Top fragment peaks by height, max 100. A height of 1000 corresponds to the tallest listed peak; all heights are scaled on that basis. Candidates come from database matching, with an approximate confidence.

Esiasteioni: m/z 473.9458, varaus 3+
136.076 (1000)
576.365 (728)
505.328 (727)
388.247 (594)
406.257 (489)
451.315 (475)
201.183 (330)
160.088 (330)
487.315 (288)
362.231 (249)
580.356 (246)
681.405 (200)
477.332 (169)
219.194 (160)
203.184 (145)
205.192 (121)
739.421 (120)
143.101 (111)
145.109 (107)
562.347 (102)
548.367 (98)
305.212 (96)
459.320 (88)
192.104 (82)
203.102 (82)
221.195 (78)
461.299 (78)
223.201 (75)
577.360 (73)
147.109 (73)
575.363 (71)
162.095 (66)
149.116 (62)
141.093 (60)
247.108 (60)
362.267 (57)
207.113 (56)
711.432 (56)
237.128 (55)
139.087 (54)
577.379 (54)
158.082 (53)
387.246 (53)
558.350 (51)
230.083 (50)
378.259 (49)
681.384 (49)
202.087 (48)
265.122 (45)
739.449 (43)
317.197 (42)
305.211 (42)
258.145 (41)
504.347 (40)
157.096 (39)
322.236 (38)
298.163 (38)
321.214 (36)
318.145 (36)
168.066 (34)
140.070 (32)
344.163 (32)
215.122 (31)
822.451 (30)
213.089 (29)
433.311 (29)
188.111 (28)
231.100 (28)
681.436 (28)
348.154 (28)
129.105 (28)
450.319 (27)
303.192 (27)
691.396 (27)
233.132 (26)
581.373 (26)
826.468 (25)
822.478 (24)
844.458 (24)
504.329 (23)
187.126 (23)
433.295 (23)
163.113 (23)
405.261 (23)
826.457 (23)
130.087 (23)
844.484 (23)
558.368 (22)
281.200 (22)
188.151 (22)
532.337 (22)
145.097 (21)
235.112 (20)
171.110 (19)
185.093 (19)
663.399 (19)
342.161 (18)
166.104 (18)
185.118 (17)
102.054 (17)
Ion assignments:
m/z 136.076: imm Y
m/z 576.365: b3
m/z 505.328: b2
m/z 406.257: b1
m/z 451.315: y1
m/z 487.315: b2-18
m/z 580.356: y2
m/z 681.405: y3
m/z 477.332: a2
m/z 739.421: b4
m/z 562.347: y2-18
m/z 548.367: a3
m/z 711.432: a4
m/z 558.350: b3-18
m/z 378.259: a1
m/z 305.211: cleaved tag
m/z 822.478: b5-18
m/z 844.458: y4
m/z 826.457: y4-18
m/z 663.399: y3-18
m/z 102.054: imm E
Proposed peptide: [+304.2054]-TVAYTEK[+304.2054] (firm, 99%)
Precursor mass error: -5.3 ppm
Explained intensity: 50%
Cleavages seen: 6 of 6
Source protein: Protein disulfide-isomerase A3 (Pdia3, P27773)
Protein's organism: Mus musculus
Residues whose order the peaks leave open: none

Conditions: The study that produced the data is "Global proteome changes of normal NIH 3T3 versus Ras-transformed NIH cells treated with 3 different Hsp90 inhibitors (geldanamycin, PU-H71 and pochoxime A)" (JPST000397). Sample organism: Mus musculus. Sample conditions: material: cultured fibroblast cells; time: 24 h treatment; medium: DMEM with 10% fetal bovine serum; mixed in run: normal NIH-3T3 and Ras-transformed NIH-3T3 cells treated with vehicle (DMSO), geldanamycin, PU-H71 or pochoxime A. Cleaved with trypsin. MS used: TripleTOF 5600.